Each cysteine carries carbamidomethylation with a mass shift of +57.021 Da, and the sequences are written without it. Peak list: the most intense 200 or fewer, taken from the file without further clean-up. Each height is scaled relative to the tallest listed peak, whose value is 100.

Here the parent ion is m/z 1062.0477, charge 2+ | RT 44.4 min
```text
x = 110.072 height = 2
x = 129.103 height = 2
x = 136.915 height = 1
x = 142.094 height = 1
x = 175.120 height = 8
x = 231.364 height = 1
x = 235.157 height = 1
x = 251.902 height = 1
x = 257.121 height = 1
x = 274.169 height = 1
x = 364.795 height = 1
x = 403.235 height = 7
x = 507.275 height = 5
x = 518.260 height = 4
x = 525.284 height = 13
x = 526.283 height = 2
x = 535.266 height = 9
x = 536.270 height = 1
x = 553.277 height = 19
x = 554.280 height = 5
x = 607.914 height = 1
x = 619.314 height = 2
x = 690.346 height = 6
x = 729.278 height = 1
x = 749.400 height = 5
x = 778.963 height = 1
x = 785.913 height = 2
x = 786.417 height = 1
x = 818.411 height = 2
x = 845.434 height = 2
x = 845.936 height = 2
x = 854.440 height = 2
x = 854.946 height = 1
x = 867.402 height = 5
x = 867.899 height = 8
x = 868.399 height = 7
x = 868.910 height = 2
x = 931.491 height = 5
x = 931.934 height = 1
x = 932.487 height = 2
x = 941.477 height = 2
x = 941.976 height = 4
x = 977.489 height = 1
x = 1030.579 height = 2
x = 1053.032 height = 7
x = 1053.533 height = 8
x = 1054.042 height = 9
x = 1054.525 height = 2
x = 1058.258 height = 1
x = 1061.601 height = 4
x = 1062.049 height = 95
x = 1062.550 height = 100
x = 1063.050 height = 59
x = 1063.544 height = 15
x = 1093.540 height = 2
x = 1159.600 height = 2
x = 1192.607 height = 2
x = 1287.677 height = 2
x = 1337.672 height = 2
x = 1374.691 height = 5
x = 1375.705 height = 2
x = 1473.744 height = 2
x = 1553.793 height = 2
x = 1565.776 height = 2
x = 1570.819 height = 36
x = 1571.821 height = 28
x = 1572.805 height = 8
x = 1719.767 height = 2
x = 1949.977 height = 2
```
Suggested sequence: GLASSHPVSQEVLQATDIDR, 99%
Modifications: none
Molecular formula: C89H147N27O33
Matched intensity: 87%
Backbone bonds with an ion: 14 of 19
Taxon: Homo sapiens
Precursor neutral mass: 2122.081 Da
Peaks accounted for: 110.072 (imm(H)) | 175.120 (y1) | 403.235 (y3) | 518.260 (y4) | 525.284 (a6) | 526.283 (a6 isotope) | 535.266 (b6-H2O) | 536.270 (b6-H2O isotope) | 553.277 (b6) | 554.280 (b6 isotope) | 619.314 (y5) | 690.346 (y6) | 749.400 (b8) | 785.913 (y14^2) | 786.417 (y14^2 isotope) | 818.411 (y7) | 845.434 (y15-H2O^2) | 845.936 (y15-H2O^2 isotope) | 854.440 (y15^2) | 854.946 (y15^2 isotope) | 931.491 (y8) | 932.487 (y8 isotope) | 941.477 (y17^2) | 1053.032 (parent-H2O^2) | 1053.533 (parent-H2O^2 isotope) | 1054.042 (parent-H2O^2 2nd isotope) | 1062.049 (parent^2) | 1062.550 (parent^2 isotope) | 1063.050 (parent^2 2nd isotope) | 1063.544 (parent^2 3rd isotope) | 1093.540 (b11) | 1159.600 (y10) | 1192.607 (b12) | 1287.677 (y11) | 1374.691 (y12) | 1375.705 (y12 isotope) | 1553.793 (y14-NH3) | 1570.819 (y14) | 1571.821 (y14 isotope)

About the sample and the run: Biological source: Homo sapiens. Fragment ions were generated by HCD.